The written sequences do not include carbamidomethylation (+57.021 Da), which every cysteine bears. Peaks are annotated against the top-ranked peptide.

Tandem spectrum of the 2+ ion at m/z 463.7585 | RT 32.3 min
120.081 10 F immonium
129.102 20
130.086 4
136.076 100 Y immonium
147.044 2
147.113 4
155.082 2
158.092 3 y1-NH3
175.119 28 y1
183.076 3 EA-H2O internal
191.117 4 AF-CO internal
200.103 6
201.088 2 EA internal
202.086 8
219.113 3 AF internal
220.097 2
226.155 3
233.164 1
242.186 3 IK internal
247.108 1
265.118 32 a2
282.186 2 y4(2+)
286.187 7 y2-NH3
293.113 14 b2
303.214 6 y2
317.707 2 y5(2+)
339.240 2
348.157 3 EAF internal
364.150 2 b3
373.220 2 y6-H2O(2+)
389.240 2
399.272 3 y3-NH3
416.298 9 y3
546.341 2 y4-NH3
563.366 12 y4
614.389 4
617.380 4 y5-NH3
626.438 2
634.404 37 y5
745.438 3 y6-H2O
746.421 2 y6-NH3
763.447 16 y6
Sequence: YEAFIKR
Assignment confidence: near certain
Modified residues: none | Elemental formula: C44H67N11O11 | Precursor error: +0.3 ppm | Bond coverage: 6 of 6 | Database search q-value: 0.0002 | Neutral mass: 925.502 Da | Residues whose order the peaks leave open: none

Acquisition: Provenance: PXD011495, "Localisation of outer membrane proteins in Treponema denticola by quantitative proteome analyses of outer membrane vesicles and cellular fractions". The biological material was derived from Treponema denticola ATCC 35405. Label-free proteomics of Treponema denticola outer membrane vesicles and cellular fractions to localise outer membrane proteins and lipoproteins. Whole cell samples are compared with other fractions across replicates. Recorded for this sample: strain: ATCC 35405. Proteolysis was carried out with trypsin. What were the spectra measured on? Q Exactive.